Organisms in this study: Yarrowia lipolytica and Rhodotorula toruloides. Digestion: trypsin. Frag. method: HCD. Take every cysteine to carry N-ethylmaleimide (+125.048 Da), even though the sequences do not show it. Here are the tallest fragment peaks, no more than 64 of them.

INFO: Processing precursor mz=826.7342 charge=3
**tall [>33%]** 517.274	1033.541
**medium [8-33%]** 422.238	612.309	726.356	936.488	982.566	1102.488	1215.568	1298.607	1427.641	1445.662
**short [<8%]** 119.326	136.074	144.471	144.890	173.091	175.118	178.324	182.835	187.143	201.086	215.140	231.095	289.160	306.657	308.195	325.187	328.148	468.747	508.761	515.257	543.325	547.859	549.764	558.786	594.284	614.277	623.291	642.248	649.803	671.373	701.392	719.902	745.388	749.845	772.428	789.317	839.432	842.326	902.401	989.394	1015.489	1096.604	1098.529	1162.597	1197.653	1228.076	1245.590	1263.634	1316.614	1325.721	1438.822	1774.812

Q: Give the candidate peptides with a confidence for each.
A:
#1 AEPEDHYFLLTEPPLNPPENR	99%

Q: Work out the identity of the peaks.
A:
- 136.074: Imm-Y
- 173.091: a(2)
- 175.118: y(1)
- 201.086: b(2)
- 231.095: int(TE)
- 289.160: y(2)
- 306.657: y(5)^2
- 308.195: int(PPL)
- 325.187: int(PLN)
- 328.148: int(TEP)
- 422.238: int(PPLN)
- 468.747: y(8)^2
- 508.761: y(9)-NH3^2
- 515.257: y(4)
- 517.274: y(9)^2
- 612.309: y(5)
- 642.248: int(PEDHY)
- 649.803: b(11)-H2O^2
- 726.356: y(6)
- 789.317: int(PEDHYF)
- 839.432: y(7)
- 842.326: b(7)
- 936.488: y(8)
- 989.394: b(8)
- 1033.541: y(9)
- 1102.488: b(9)
- 1162.597: y(10)
- 1215.568: b(10)
- 1263.634: y(11)
- 1298.607: b(11)-H2O
- 1316.614: b(11)
- 1427.641: b(12)-H2O
- 1445.662: b(12)
Probable co-eluting peptide: TILGATNPLASAPGTIR [z=2] - b(2) 215.140, y(5) 543.325, b(7) 671.373, y(7) 701.392, y(8) 772.428, y(10) 982.566, y(11) 1096.604, y(12) 1197.653, y(14) 1325.721